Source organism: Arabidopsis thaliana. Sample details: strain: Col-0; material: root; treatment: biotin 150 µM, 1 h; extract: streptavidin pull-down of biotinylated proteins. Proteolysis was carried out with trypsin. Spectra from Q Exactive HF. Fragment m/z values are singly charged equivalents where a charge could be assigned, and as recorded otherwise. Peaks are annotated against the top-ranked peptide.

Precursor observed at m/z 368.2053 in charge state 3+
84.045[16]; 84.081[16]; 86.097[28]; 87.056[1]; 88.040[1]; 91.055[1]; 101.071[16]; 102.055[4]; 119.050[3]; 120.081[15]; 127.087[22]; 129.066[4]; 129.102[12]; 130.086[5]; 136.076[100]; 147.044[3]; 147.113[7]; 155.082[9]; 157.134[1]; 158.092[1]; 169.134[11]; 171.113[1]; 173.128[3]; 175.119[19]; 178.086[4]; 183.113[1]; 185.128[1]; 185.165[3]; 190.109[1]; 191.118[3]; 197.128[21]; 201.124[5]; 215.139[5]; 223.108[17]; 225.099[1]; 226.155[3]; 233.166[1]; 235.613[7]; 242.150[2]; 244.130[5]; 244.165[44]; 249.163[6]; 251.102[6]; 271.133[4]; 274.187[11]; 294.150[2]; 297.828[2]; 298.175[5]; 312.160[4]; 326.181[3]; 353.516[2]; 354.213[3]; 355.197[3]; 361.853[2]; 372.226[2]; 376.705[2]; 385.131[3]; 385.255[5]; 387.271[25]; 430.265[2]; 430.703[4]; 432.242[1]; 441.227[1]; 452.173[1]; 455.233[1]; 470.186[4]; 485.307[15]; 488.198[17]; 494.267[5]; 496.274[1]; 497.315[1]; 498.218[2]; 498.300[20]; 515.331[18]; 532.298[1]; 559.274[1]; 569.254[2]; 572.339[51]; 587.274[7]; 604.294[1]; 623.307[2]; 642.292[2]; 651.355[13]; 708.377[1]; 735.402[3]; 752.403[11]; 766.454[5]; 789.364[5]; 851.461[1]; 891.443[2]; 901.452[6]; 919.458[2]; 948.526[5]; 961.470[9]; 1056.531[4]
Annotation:
84.045 → imm(E-H2O)
86.097 → imm(L/I)
102.055 → imm(E)
127.087 → a2
155.082 → b2
158.092 → y1-NH3
175.119 → y1
326.181 → y5++
376.705 → y6++
441.227 → y3
651.355 → y5
752.403 → y6
851.461 → y7
948.526 → y8
Possible sequences:
1. GPPVTPLHER [90%]
2. KDDEVQIVR via the M+1 peak [10%]
The fragments do not clearly separate these candidates.
Theoretical neutral mass: 1101.5931 Da; Error: +0.9 ppm; Explained intensity: 18%; Backbone bonds with an ion: 6 of 9; Species: Arabidopsis thaliana